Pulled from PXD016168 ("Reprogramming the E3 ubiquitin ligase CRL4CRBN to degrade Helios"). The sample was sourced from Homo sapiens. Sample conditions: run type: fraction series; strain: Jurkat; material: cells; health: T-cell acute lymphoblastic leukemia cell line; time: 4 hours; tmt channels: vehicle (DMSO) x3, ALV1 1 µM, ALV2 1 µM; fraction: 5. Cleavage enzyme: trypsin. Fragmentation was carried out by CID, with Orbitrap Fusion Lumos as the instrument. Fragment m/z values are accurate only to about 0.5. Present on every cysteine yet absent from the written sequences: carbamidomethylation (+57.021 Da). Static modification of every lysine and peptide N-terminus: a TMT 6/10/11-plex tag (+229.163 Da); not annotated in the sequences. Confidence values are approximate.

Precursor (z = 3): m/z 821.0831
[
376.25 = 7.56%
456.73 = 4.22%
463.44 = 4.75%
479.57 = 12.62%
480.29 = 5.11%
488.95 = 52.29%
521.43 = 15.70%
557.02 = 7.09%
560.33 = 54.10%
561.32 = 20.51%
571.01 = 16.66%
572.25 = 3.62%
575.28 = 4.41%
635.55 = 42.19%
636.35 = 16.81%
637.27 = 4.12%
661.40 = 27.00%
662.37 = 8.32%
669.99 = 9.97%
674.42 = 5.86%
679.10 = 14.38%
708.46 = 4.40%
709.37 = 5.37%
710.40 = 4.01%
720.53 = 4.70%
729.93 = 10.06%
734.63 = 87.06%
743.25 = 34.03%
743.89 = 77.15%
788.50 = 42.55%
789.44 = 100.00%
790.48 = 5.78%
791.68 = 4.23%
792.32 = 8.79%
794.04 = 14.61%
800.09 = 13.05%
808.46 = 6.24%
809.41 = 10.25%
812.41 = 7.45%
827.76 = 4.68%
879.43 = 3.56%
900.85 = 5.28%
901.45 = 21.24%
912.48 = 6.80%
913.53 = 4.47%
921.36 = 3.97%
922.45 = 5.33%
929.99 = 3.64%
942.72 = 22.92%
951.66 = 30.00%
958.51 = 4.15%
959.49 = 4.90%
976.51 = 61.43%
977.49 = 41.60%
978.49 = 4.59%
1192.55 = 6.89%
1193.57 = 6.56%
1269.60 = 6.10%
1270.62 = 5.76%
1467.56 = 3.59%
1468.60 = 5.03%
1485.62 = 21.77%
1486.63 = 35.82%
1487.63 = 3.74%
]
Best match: TMIVHDDVESEPAM(+15.99)TPSK
Confidence: confident
Close rivals: none close
Mods: oxidation on M14
Precursor mass error: -0.3 ppm
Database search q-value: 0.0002
Taxon: Homo sapiens
Residues whose order the peaks leave open: T1-I3, H5-D7
Peak identities: 376.25 = y1 | 463.44 = y2 | 560.33 = y3 | 808.46 = y5 | 879.43 = y6 | 976.51 = y7 | 488.95 = y7 2+ | 1192.55 = y9 | 575.28 = b3 | 674.42 = b4 | 521.43 = b7 2+ | 571.01 = b8 2+ | 1269.60 = b9 | 635.55 = b9 2+ | 679.10 = b10 2+ | 1485.62 = b11 | 743.25 = b11 2+ | 792.32 = b12 2+ | 900.85 = b14 2+ | 951.66 = b15 2+ | 958.51 = y7-H2O | 959.49 = y7-NH3 | 669.99 = b10-H2O 2+ | 734.63 = b11-H2O 2+ | 942.72 = b15-H2O 2+ | 661.40 = y4 or y10 2+ | 561.32 = y3 isotope | 977.49 = y7 isotope | 1193.57 = y9 isotope | 1270.62 = b9 isotope